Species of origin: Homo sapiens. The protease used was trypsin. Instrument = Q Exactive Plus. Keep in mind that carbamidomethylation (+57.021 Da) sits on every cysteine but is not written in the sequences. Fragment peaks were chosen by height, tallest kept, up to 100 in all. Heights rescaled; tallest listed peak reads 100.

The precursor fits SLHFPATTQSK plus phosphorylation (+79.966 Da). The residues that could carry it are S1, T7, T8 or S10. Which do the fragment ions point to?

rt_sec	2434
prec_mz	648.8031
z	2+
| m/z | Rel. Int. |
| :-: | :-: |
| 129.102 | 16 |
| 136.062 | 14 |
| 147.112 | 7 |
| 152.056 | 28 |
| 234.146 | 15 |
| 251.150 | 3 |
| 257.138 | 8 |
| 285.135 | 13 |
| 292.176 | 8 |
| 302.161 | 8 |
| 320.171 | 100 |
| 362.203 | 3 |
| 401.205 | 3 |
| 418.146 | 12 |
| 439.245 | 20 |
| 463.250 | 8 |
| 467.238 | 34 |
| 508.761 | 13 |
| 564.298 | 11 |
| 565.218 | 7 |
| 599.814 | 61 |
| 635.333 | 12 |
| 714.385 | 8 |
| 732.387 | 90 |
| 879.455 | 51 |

site: S1 | peptide: S[Phospho]LHFPATTQSK. The modification must be on S1, not on T7, to fit y9++ at 508.761, y7 at 732.387 and y8 at 879.455. ion(s): y9++ at 508.761, y7 at 732.387 and y8 at 879.455 | fits: S1 | does not fit: T8. Ion evidence (y2 at 234.146, y7 at 732.387 and y8 at 879.455) fits S1, not S10.

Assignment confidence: firm, 99%
Peak labels:
y1-H2O: 129.102
y1: 147.112
y2: 234.146
int. LH: 251.150
int. HF-CO: 257.138
int. HF: 285.135
b3-H3PO4: 320.171
y3: 362.203
b3: 418.146
y4: 463.250
b4-H3PO4: 467.238
y9++: 508.761
y5: 564.298
b4: 565.218
prec-H3PO4++: 599.814
y6: 635.333
y7: 732.387
y8: 879.455